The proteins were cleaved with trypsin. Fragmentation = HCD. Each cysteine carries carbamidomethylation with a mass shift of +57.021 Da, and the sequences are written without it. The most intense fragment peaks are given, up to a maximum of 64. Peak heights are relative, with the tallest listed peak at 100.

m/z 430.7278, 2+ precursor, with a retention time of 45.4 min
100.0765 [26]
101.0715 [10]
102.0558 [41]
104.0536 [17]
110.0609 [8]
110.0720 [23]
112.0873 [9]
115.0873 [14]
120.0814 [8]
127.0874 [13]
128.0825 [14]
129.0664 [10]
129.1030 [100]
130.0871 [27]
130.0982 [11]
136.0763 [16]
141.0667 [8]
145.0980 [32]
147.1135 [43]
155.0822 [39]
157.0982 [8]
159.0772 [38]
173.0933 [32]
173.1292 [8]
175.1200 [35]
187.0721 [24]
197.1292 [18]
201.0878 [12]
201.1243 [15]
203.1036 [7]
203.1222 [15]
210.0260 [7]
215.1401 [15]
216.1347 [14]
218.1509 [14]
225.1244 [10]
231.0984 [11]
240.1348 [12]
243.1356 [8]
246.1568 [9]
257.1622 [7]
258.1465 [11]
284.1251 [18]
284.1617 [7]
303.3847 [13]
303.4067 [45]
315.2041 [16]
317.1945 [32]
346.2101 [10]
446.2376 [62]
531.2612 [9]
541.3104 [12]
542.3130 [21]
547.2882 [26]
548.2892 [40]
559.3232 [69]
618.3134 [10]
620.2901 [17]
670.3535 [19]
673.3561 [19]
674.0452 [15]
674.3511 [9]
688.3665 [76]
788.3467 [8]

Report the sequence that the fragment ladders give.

Taking the precursor at m/z 430.7278 with its charge of 2+, we get a neutral mass of 859.441 Da.

The y-ion series, read from the C-terminus, with a start of 19.018 (water plus a proton):
y1 175.1200: +156.1022 = R
y2 246.1568: +71.0368 = A
y3 317.1945: +71.0377 = A
y4 446.2376: +129.0431 = E
y5 559.3232: +113.0856 = L/I
y6 688.3665: +129.0433 = E
From the last y ion to the intact peptide (MH+): 172.08 = possibly A + T

These steps get as far as {172.08}ELEAAR, leaving the gaps open. L is written for L/I.

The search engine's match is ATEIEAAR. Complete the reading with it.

Gap 172.08 -> AT (172.085)
Peptide mass: 859.440 Da (calculated).

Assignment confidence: very strong
Peak identities: 102.0558 = imm. E, 112.0873 = imm. R-NH3, 145.0980 = a2, 155.0822 = b2-H2O, 173.0933 = b2, 175.1200 = y1, 246.1568 = y2, 284.1251 = b3-H2O, 317.1945 = y3, 446.2376 = y4, 541.3104 = y5-H2O, 559.3232 = y5, 670.3535 = y6-H2O, 688.3665 = y6